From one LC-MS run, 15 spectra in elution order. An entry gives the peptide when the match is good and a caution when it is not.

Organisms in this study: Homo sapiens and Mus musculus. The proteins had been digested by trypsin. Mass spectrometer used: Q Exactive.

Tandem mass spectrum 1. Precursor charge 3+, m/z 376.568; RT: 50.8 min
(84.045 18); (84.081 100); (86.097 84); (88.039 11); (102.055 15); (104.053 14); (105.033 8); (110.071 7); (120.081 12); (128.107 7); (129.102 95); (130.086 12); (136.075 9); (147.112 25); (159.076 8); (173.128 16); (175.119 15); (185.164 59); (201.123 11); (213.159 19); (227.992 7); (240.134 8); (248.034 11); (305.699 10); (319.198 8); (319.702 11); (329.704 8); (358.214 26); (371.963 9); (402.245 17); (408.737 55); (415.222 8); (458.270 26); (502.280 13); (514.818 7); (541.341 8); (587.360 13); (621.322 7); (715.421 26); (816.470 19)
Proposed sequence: VLVTGAGKGIGR, probability 99%
Bond coverage: 8 of 11
Species: Homo sapiens
Measured neutral mass: 1126.682 Da
Assignments:
(84.045 18) "?"; (84.081 100) "imm K-NH3"; (86.097 84) "imm L/I"; (88.039 11) "?"; (102.055 15) "?"; (104.053 14) "?"; (105.033 8) "?"; (110.071 7) "?"; (120.081 12) "?"; (128.107 7) "?"; (129.102 95) "?"; (130.086 12) "?"; (136.075 9) "?"; (147.112 25) "?"; (159.076 8) "internal TG"; (173.128 16) "internal VT-CO"; (175.119 15) "y1"; (185.164 59) "a2"; (201.123 11) "internal VT"; (213.159 19) "b2"; (227.992 7) "?"; (240.134 8) "?"; (248.034 11) "?"; (305.699 10) "?"; (319.198 8) "?"; (319.702 11) "?"; (329.704 8) "y7++"; (358.214 26) "y8++"; (371.963 9) "?"; (402.245 17) "y4"; (408.737 55) "y9++"; (415.222 8) "?"; (458.270 26) "y10++"; (502.280 13) "?"; (514.818 7) "y11++"; (541.341 8) "b6"; (587.360 13) "y6"; (621.322 7) "?"; (715.421 26) "y8"; (816.470 19) "y9"

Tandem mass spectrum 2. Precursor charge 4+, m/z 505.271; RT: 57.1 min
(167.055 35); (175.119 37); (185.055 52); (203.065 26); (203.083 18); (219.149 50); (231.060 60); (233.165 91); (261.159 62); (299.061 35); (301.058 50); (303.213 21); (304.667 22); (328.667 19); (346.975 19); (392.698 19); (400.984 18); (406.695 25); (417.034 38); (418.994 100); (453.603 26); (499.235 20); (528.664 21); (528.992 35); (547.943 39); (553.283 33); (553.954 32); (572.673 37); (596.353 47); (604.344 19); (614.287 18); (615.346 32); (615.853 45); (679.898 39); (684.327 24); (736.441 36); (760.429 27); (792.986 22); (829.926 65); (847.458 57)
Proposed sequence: IFVPARNNMQSGVNNTKK, probability 90%
Bond coverage: 5 of 17
Measured neutral mass: 2017.055 Da
Assignments:
(167.055 35) "?"; (175.119 37) "?"; (185.055 52) "?"; (203.065 26) "?"; (203.083 18) "?"; (219.149 50) "?"; (231.060 60) "?"; (233.165 91) "a2"; (261.159 62) "b2"; (299.061 35) "?"; (301.058 50) "?"; (303.213 21) "?"; (304.667 22) "?"; (328.667 19) "?"; (346.975 19) "?"; (392.698 19) "?"; (400.984 18) "?"; (406.695 25) "?"; (417.034 38) "?"; (418.994 100) "?"; (453.603 26) "?"; (499.235 20) "?"; (528.664 21) "?"; (528.992 35) "?"; (547.943 39) "?"; (553.283 33) "internal PARNN"; (553.954 32) "?"; (572.673 37) "?"; (596.353 47) "?"; (604.344 19) "y5"; (614.287 18) "?"; (615.346 32) "?"; (615.853 45) "?"; (679.898 39) "?"; (684.327 24) "internal PARNNM"; (736.441 36) "?"; (760.429 27) "y7"; (792.986 22) "?"; (829.926 65) "y15++"; (847.458 57) "y8"

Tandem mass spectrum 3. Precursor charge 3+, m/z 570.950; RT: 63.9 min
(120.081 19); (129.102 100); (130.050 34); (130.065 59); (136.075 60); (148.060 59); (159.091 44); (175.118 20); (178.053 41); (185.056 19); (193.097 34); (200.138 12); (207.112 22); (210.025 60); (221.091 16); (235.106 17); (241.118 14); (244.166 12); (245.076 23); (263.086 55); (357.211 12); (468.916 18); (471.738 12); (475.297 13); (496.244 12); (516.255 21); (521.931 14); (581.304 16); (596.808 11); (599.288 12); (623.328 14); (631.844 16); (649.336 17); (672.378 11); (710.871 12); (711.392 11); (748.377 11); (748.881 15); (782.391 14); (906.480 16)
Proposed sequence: KEVKVNKYGDTWDE, probability 90%
Bond coverage: 4 of 13
Measured neutral mass: 1709.828 Da
Assignments:
(120.081 19) "?"; (129.102 100) "?"; (130.050 34) "y1-H2O"; (130.065 59) "?"; (136.075 60) "imm Y"; (148.060 59) "y1"; (159.091 44) "imm W"; (175.118 20) "?"; (178.053 41) "?"; (185.056 19) "?"; (193.097 34) "?"; (200.138 12) "?"; (207.112 22) "?"; (210.025 60) "?"; (221.091 16) "?"; (235.106 17) "?"; (241.118 14) "b2-NH3"; (244.166 12) "?"; (245.076 23) "y2-H2O"; (263.086 55) "y2"; (357.211 12) "b3"; (468.916 18) "?"; (471.738 12) "?"; (475.297 13) "?"; (496.244 12) "?"; (516.255 21) "?"; (521.931 14) "?"; (581.304 16) "?"; (596.808 11) "?"; (599.288 12) "?"; (623.328 14) "b11-NH3++"; (631.844 16) "b11++"; (649.336 17) "?"; (672.378 11) "?"; (710.871 12) "?"; (711.392 11) "?"; (748.377 11) "?"; (748.881 15) "?"; (782.391 14) "b13++"; (906.480 16) "?"

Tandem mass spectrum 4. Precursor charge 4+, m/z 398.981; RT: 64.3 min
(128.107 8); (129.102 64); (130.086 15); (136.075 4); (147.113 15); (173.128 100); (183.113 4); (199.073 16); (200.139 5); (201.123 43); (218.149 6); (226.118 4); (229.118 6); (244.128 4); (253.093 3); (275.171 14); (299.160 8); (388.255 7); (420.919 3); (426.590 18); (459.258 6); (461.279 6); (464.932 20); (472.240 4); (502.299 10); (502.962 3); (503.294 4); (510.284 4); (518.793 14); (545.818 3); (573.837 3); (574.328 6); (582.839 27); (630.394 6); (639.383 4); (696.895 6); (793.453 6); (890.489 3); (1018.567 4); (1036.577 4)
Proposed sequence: SIDLKDKYKNIGAK, probability 99%
Bond coverage: 12 of 13
Measured neutral mass: 1591.895 Da
Assignments:
(128.107 8) "?"; (129.102 64) "y1-H2O"; (130.086 15) "y1-NH3"; (136.075 4) "imm Y"; (147.113 15) "y1"; (173.128 100) "a2"; (183.113 4) "b2-H2O"; (199.073 16) "?"; (200.139 5) "y2-H2O"; (201.123 43) "b2"; (218.149 6) "y2"; (226.118 4) "?"; (229.118 6) "internal ID"; (244.128 4) "internal KD"; (253.093 3) "?"; (275.171 14) "y3"; (299.160 8) "?"; (388.255 7) "y4"; (420.919 3) "?"; (426.590 18) "y11+++"; (459.258 6) "b12+++"; (461.279 6) "y8++"; (464.932 20) "y12+++"; (472.240 4) "internal DLKD"; (502.299 10) "y5"; (502.962 3) "?"; (503.294 4) "?"; (510.284 4) "y9-NH3++"; (518.793 14) "y9++"; (545.818 3) "?"; (573.837 3) "y10-H2O++"; (574.328 6) "y10-NH3++"; (582.839 27) "y10++"; (630.394 6) "y6"; (639.383 4) "y11++"; (696.895 6) "y12++"; (793.453 6) "y7"; (890.489 3) "?"; (1018.567 4) "y9-H2O"; (1036.577 4) "y9"

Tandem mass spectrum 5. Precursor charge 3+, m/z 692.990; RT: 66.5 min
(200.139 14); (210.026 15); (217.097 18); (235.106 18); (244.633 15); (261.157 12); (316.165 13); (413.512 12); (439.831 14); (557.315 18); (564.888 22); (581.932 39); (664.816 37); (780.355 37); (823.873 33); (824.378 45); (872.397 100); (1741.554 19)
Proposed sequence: FSVPSGSSPGSQSDAEPRER, probability 90%
Bond coverage: 6 of 19
Species: Homo sapiens
Measured neutral mass: 2075.948 Da
Assignments:
(200.139 14) "?"; (210.026 15) "?"; (217.097 18) "b2-H2O"; (235.106 18) "b2"; (244.633 15) "?"; (261.157 12) "?"; (316.165 13) "b3-H2O"; (413.512 12) "?"; (439.831 14) "?"; (557.315 18) "y4"; (564.888 22) "?"; (581.932 39) "y17+++"; (664.816 37) "y12++"; (780.355 37) "y15++"; (823.873 33) "y16++"; (824.378 45) "y16++ 13C"; (872.397 100) "y17++"; (1741.554 19) "?"

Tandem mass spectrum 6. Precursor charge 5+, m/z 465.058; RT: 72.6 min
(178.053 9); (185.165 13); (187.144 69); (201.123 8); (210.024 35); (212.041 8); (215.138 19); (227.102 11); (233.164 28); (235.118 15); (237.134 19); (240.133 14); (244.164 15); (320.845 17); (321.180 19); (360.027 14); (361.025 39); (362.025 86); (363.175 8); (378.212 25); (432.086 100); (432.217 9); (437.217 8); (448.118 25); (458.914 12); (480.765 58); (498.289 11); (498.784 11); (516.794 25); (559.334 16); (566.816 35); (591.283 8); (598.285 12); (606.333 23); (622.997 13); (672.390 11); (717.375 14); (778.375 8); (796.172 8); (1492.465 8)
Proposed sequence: TLLQKPHVDITDPEKPHQPK, probability 90%
Bond coverage: 5 of 19
Species: Homo sapiens
Measured neutral mass: 2320.254 Da
Assignments:
(178.053 9) "?"; (185.165 13) "?"; (187.144 69) "a2"; (201.123 8) "?"; (210.024 35) "?"; (212.041 8) "?"; (215.138 19) "b2"; (227.102 11) "?"; (233.164 28) "?"; (235.118 15) "?"; (237.134 19) "?"; (240.133 14) "?"; (244.164 15) "y2"; (320.845 17) "y8+++"; (321.180 19) "y8+++ 13C"; (360.027 14) "?"; (361.025 39) "?"; (362.025 86) "?"; (363.175 8) "internal PHQ"; (378.212 25) "?"; (432.086 100) "?"; (432.217 9) "?"; (437.217 8) "?"; (448.118 25) "?"; (458.914 12) "?"; (480.765 58) "y8++"; (498.289 11) "?"; (498.784 11) "?"; (516.794 25) "b9++"; (559.334 16) "?"; (566.816 35) "?"; (591.283 8) "?"; (598.285 12) "?"; (606.333 23) "y5"; (622.997 13) "?"; (672.390 11) "?"; (717.375 14) "?"; (778.375 8) "?"; (796.172 8) "?"; (1492.465 8) "?"

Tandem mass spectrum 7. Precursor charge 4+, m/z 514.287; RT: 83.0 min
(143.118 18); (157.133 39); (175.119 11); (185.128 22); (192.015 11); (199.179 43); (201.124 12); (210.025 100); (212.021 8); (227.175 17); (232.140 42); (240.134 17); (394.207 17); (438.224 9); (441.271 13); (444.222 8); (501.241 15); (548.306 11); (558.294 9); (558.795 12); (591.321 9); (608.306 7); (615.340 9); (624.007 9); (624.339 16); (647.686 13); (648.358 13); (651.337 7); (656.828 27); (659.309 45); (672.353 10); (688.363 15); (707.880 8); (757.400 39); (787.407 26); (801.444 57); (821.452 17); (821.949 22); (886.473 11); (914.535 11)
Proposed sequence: LAVEKGIDLTQVKGTGPDGR, probability 99%
Bond coverage: 13 of 19
Species: Homo sapiens
Measured neutral mass: 2053.119 Da
Assignments:
(143.118 18) "?"; (157.133 39) "a2"; (175.119 11) "y1"; (185.128 22) "b2"; (192.015 11) "?"; (199.179 43) "?"; (201.124 12) "?"; (210.025 100) "?"; (212.021 8) "?"; (227.175 17) "?"; (232.140 42) "y2"; (240.134 17) "?"; (394.207 17) "y8++"; (438.224 9) "?"; (441.271 13) "?"; (444.222 8) "y4"; (501.241 15) "y5"; (548.306 11) "?"; (558.294 9) "y11++"; (558.795 12) "y11++ 13C"; (591.321 9) "?"; (608.306 7) "?"; (615.340 9) "?"; (624.007 9) "y18+++"; (624.339 16) "y18+++ 13C"; (647.686 13) "y19+++"; (648.358 13) "?"; (651.337 7) "?"; (656.828 27) "?"; (659.309 45) "y7"; (672.353 10) "y13++"; (688.363 15) "?"; (707.880 8) "?"; (757.400 39) "y15++"; (787.407 26) "y8"; (801.444 57) "?"; (821.452 17) "y16++"; (821.949 22) "y16++ 13C"; (886.473 11) "y9"; (914.535 11) "?"

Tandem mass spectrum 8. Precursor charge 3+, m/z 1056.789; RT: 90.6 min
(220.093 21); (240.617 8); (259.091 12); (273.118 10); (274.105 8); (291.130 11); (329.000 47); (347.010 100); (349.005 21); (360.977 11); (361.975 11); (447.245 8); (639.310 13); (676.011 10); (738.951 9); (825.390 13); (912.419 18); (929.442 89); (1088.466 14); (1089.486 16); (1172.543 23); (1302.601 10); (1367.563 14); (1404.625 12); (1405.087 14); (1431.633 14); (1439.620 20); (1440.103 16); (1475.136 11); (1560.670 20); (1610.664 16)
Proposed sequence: APTKESSEEEYDSGVEEEGWPRQADAANS, probability 60%
Measured neutral mass: 3167.345 Da
Assignments:
(220.093 21) "y2"; (240.617 8) "?"; (259.091 12) "?"; (273.118 10) "y3-H2O"; (274.105 8) "y3-NH3"; (291.130 11) "y3"; (329.000 47) "?"; (347.010 100) "?"; (349.005 21) "?"; (360.977 11) "?"; (361.975 11) "?"; (447.245 8) "?"; (639.310 13) "?"; (676.011 10) "?"; (738.951 9) "?"; (825.390 13) "?"; (912.419 18) "y9-NH3"; (929.442 89) "y9"; (1088.466 14) "b10"; (1089.486 16) "?"; (1172.543 23) "y11"; (1302.601 10) "?"; (1367.563 14) "?"; (1404.625 12) "?"; (1405.087 14) "?"; (1431.633 14) "?"; (1439.620 20) "b26++"; (1440.103 16) "?"; (1475.136 11) "b27++"; (1560.670 20) "?"; (1610.664 16) "?"

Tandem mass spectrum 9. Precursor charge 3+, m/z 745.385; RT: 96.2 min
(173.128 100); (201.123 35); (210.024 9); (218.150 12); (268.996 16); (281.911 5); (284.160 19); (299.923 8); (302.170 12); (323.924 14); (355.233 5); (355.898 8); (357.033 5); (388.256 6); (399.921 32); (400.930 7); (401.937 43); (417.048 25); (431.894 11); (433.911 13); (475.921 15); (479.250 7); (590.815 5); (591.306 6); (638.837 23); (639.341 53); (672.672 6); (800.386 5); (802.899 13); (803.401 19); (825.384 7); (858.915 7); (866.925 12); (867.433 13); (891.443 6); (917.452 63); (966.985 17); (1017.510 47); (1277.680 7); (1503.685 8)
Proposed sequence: SITVTQDEGIRPSTTMEGLAK, probability 90%
Bond coverage: 7 of 20
Species: Homo sapiens
Measured neutral mass: 2233.133 Da
Assignments:
(173.128 100) "a2"; (201.123 35) "b2"; (210.024 9) "?"; (218.150 12) "y2"; (268.996 16) "?"; (281.911 5) "?"; (284.160 19) "b3-H2O"; (299.923 8) "?"; (302.170 12) "b3"; (323.924 14) "?"; (355.233 5) "?"; (355.898 8) "?"; (357.033 5) "?"; (388.256 6) "y4"; (399.921 32) "?"; (400.930 7) "?"; (401.937 43) "?"; (417.048 25) "?"; (431.894 11) "?"; (433.911 13) "?"; (475.921 15) "?"; (479.250 7) "?"; (590.815 5) "?"; (591.306 6) "?"; (638.837 23) "?"; (639.341 53) "?"; (672.672 6) "?"; (800.386 5) "?"; (802.899 13) "y15++"; (803.401 19) "y15++ 13C"; (825.384 7) "?"; (858.915 7) "?"; (866.925 12) "y16++"; (867.433 13) "y16++ 13C"; (891.443 6) "?"; (917.452 63) "y17++"; (966.985 17) "y18++"; (1017.510 47) "y19++"; (1277.680 7) "?"; (1503.685 8) "?"

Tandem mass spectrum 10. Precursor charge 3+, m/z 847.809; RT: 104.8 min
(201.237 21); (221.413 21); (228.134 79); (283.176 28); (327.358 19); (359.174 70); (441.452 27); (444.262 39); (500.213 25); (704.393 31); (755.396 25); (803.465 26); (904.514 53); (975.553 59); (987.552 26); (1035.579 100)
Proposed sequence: GGIMLPEKSQGKVLQATVVAVGSGSK, probability 90%
Bond coverage: 7 of 25
Species: Homo sapiens
Measured neutral mass: 2540.405 Da
Assignments:
(201.237 21) "?"; (221.413 21) "?"; (228.134 79) "b3"; (283.176 28) "?"; (327.358 19) "?"; (359.174 70) "b4"; (441.452 27) "?"; (444.262 39) "?"; (500.213 25) "?"; (704.393 31) "y8"; (755.396 25) "?"; (803.465 26) "y9"; (904.514 53) "y10"; (975.553 59) "y11"; (987.552 26) "?"; (1035.579 100) "y21++"

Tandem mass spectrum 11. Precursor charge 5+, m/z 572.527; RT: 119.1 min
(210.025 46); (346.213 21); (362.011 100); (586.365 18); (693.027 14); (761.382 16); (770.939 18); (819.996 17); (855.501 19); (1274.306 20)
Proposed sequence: YIYNRSPAIAAVGPIKQLPDFKQIR, probability 60%
Measured neutral mass: 2857.599 Da
Assignments:
(210.025 46) "?"; (346.213 21) "y5++"; (362.011 100) "?"; (586.365 18) "?"; (693.027 14) "?"; (761.382 16) "?"; (770.939 18) "?"; (819.996 17) "y14++"; (855.501 19) "y15++"; (1274.306 20) "?"

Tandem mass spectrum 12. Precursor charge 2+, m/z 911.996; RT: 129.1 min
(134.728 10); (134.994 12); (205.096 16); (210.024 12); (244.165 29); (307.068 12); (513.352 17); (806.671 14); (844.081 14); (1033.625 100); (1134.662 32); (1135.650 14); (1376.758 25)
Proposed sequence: LGFEGGQTPFYIRIPK, probability 90%
Bond coverage: 5 of 15
Measured neutral mass: 1821.977 Da
Assignments:
(134.728 10) "?"; (134.994 12) "?"; (205.096 16) "internal GF"; (210.024 12) "?"; (244.165 29) "y2"; (307.068 12) "?"; (513.352 17) "y4"; (806.671 14) "?"; (844.081 14) "?"; (1033.625 100) "y8"; (1134.662 32) "y9"; (1135.650 14) "?"; (1376.758 25) "y12"

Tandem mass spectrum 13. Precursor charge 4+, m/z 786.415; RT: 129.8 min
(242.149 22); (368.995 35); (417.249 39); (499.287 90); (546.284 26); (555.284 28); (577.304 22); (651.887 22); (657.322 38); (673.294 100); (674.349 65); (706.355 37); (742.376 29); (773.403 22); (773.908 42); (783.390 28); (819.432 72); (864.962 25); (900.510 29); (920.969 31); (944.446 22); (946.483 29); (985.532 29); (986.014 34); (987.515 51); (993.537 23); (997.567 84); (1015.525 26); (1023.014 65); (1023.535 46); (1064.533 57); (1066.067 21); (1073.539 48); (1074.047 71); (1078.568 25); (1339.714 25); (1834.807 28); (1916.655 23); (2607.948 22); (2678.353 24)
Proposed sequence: TPLQHELPAWSERPPTFGTPLLQEAQAK, probability 90%
Bond coverage: 13 of 27
Species: Homo sapiens
Measured neutral mass: 3141.631 Da
Assignments:
(242.149 22) "internal LQ"; (368.995 35) "?"; (417.249 39) "y4"; (499.287 90) "y9++"; (546.284 26) "y5"; (555.284 28) "?"; (577.304 22) "b5"; (651.887 22) "?"; (657.322 38) "y6-NH3"; (673.294 100) "?"; (674.349 65) "y6"; (706.355 37) "b6"; (742.376 29) "?"; (773.403 22) "b13++"; (773.908 42) "?"; (783.390 28) "?"; (819.432 72) "b7"; (864.962 25) "?"; (900.510 29) "y8"; (920.969 31) "b16++"; (944.446 22) "?"; (946.483 29) "?"; (985.532 29) "y18++"; (986.014 34) "?"; (987.515 51) "b9"; (993.537 23) "?"; (997.567 84) "y9"; (1015.525 26) "?"; (1023.014 65) "b18++"; (1023.535 46) "?"; (1064.533 57) "b19-H2O++"; (1066.067 21) "?"; (1073.539 48) "b19++"; (1074.047 71) "b19++ 13C"; (1078.568 25) "y19++"; (1339.714 25) "?"; (1834.807 28) "?"; (1916.655 23) "?"; (2607.948 22) "?"; (2678.353 24) "?"

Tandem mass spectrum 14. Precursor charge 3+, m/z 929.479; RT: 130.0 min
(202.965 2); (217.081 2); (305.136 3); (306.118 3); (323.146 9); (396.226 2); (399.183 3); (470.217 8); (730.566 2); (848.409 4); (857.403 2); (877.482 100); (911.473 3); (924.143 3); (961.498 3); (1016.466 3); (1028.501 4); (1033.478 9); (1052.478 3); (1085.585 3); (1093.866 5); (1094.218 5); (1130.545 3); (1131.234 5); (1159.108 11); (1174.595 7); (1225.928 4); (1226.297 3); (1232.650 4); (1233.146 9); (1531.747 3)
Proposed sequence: ANHFFTVTDPRNILLTNEQLESAR, probability 60%
Measured neutral mass: 2785.415 Da
Assignments:
(202.965 2) "?"; (217.081 2) "internal TD"; (305.136 3) "b3-H2O"; (306.118 3) "b3-NH3"; (323.146 9) "b3"; (396.226 2) "?"; (399.183 3) "?"; (470.217 8) "b4"; (730.566 2) "?"; (848.409 4) "?"; (857.403 2) "?"; (877.482 100) "y15++"; (911.473 3) "?"; (924.143 3) "?"; (961.498 3) "?"; (1016.466 3) "b9-NH3"; (1028.501 4) "?"; (1033.478 9) "b9"; (1052.478 3) "?"; (1085.585 3) "y19++"; (1093.866 5) "?"; (1094.218 5) "?"; (1130.545 3) "b10"; (1131.234 5) "?"; (1159.108 11) "y20++"; (1174.595 7) "?"; (1225.928 4) "?"; (1226.297 3) "?"; (1232.650 4) "y21++"; (1233.146 9) "y21++ 13C"; (1531.747 3) "?"

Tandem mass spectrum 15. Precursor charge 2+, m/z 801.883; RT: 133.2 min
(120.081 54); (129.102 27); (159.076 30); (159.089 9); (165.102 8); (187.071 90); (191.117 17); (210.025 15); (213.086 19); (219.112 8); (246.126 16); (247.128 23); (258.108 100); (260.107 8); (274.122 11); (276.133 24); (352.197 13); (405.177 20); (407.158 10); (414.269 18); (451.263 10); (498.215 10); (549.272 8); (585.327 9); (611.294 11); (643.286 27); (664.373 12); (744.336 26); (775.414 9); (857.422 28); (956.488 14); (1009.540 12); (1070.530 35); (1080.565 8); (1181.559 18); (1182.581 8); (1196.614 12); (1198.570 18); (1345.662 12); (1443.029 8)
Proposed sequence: DAAFQNVLTHVC(+57.02)LD, probability 99%
Bond coverage: 11 of 13
Measured neutral mass: 1601.751 Da
Assignments:
(120.081 54) "imm F"; (129.102 27) "?"; (159.076 30) "a2"; (159.089 9) "?"; (165.102 8) "?"; (187.071 90) "b2"; (191.117 17) "internal AF-CO"; (210.025 15) "?"; (213.086 19) "?"; (219.112 8) "internal AF"; (246.126 16) "internal C(+57.02)L-CO"; (247.128 23) "y2"; (258.108 100) "b3"; (260.107 8) "internal VC(+57.02)"; (274.122 11) "internal C(+57.02)L"; (276.133 24) "internal FQ"; (352.197 13) "internal LTH"; (405.177 20) "b4"; (407.158 10) "y3"; (414.269 18) "?"; (451.263 10) "internal VLTH"; (498.215 10) "internal THVC(+57.02)"; (549.272 8) "b10++"; (585.327 9) "?"; (611.294 11) "?"; (643.286 27) "y5"; (664.373 12) "?"; (744.336 26) "y6"; (775.414 9) "?"; (857.422 28) "y7"; (956.488 14) "y8"; (1009.540 12) "?"; (1070.530 35) "y9"; (1080.565 8) "?"; (1181.559 18) "y10-NH3"; (1182.581 8) "?"; (1196.614 12) "b11"; (1198.570 18) "y10"; (1345.662 12) "y11"; (1443.029 8) "?"